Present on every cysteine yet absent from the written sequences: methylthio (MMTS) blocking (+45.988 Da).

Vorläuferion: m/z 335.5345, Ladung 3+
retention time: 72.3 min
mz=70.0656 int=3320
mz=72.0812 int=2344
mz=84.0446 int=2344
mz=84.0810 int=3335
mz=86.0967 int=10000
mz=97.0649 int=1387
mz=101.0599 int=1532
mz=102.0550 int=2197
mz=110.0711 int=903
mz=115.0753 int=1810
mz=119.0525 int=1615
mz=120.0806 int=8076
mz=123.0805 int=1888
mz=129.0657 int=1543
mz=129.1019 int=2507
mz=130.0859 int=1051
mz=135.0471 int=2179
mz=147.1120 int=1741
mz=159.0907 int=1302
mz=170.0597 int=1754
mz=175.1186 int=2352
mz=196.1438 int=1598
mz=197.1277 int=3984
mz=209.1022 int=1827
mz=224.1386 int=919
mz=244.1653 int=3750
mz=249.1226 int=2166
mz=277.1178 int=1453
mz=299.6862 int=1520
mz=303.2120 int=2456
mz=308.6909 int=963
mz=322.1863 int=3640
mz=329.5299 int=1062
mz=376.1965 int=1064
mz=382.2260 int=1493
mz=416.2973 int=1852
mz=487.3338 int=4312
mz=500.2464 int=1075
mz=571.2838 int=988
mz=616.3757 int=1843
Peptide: QIFEALKR
Match confidence: 99%
Other candidates: none found
PTMs: none
Calculated mass: 1003.5815 Da
Mass error: +0.2 ppm
Matched intensity: 54%
Backbone bonds with an ion: 6 of 7
Observed mass: 1003.582 Da
Residues the ladder does not order: Q1-I2
Assigned peaks:
y1 +R: 175.12
y2 +K: 303.21
y3 +L: 416.30
y4 +A: 487.33
y5 +E: 616.38
y5^2: 308.69
y6^2 +F: 382.23
y5-H2O^2: 299.69
b2-H2O: 224.14
b4-H2O: 500.25
b5-H2O: 571.28
precursor-H2O^3: 329.53
int(FE-CO): 249.12
int(FE): 277.12
imm. E-H2O: 84.04
imm. K-NH3: 84.08
imm. L/I: 86.10
imm. E: 102.06
imm. F: 120.08

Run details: Taxon: Saccharomyces cerevisiae. Proteolysis: trypsin. Measured on Q Exactive.